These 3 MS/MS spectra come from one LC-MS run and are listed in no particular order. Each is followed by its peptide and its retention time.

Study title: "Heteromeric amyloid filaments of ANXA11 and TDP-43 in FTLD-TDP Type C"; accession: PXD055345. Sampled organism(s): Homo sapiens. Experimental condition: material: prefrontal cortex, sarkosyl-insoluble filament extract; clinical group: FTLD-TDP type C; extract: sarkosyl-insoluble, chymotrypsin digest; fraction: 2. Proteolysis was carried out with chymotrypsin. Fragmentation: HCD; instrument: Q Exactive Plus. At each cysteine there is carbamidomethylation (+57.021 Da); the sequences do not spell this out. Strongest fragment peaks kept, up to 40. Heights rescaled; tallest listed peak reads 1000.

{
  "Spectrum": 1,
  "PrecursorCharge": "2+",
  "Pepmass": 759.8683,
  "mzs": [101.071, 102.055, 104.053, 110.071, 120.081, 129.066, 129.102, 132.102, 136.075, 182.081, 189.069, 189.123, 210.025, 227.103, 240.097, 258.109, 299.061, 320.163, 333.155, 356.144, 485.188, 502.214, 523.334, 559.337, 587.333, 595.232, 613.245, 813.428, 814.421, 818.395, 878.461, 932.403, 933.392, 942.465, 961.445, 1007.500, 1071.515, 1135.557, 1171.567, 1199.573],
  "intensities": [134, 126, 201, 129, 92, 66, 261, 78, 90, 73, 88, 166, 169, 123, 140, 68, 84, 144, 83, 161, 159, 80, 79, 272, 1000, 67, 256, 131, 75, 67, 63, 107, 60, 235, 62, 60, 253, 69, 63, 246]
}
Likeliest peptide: RIM[Oxidation]GIPEEEQMGL
Est. probability: 99%
Assigned peaks: imm. Q 101.071, imm. E 102.055, imm. M 104.053, y(1) 132.102, int MG 189.069, y(2) 189.123, int PE 227.103, int EQ-H2O 240.097, int EQ 258.109, y(3) 320.163, int PEE 356.144, int PEEE 485.188, b(5)-CH4SO 523.334, a(5) 559.337, b(5) 587.333, int PEEEQ 613.245, b(7) 813.428, y(8) 932.403, b(8) 942.465, b(9) 1071.515, b(10) 1199.573
RT (min): 79.1

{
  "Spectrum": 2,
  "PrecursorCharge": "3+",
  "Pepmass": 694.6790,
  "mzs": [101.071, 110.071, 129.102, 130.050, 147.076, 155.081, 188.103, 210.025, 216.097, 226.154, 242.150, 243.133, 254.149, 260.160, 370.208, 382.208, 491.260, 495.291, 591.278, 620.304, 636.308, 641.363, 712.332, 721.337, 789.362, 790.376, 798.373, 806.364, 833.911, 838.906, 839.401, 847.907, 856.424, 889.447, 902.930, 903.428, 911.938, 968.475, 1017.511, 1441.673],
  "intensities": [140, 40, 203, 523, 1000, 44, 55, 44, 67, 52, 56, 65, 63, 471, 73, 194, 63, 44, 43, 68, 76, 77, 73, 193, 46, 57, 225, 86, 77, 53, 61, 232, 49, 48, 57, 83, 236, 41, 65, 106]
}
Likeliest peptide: NTKFEGEPATHTQPGVQLQ
Est. probability: 99%
Assigned peaks: imm. Q 101.071, imm. H 110.071, y(1)-NH3 130.050, y(1) 147.076, int PG 155.081, a(2) 188.103, b(2) 216.097, y(2)-H2O 242.150, y(2)-NH3 243.133, int PGV 254.149, y(2) 260.160, y(3)-H2O 370.208, int QPGV 382.208, b(4) 491.260, int PGVQL 495.291, b(5) 620.304, int PATHTQ 636.308, y(6) 641.363, b(13)-H2O++ 712.332, b(13)++ 721.337, b(15)-H2O++ 789.362, b(15)++ 798.373, b(7) 806.364, b(16)-H2O++ 838.906, b(16)-NH3++ 839.401, b(16)++ 847.907, b(17)-H2O++ 902.930, b(17)-H2O++ M+1 903.428, b(17)++ 911.938, b(18)++ 968.475, b(13) 1441.673
RT (min): 45.8

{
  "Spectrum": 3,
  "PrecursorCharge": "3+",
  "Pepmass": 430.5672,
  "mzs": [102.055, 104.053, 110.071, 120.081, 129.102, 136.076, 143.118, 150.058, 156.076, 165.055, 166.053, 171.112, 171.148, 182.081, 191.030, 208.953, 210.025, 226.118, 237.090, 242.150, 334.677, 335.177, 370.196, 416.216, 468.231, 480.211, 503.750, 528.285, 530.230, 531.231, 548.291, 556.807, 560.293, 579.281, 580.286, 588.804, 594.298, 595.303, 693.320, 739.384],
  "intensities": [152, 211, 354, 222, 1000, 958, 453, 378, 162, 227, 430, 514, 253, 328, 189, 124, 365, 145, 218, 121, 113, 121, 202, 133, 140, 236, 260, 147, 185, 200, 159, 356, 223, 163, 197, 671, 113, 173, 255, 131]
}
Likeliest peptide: LGLANKNVKDAM[Oxidation]
Est. probability: 99%
Assigned peaks: y(1)-CH4SO 102.055, imm. M 104.053, a(2) 143.118, y(1) 166.053, b(2) 171.112, y(2) 237.090, int GLA 242.150, y(4)-CH4SO 416.216, y(8)++ 468.231, y(4) 480.211, y(9)++ 503.750, y(11)-CH4SO++ 556.807, y(10)++ 560.293, y(5) 579.281, y(11)-NH3++ 580.286, y(11)++ 588.804, y(6) 693.320
RT (min): 24.6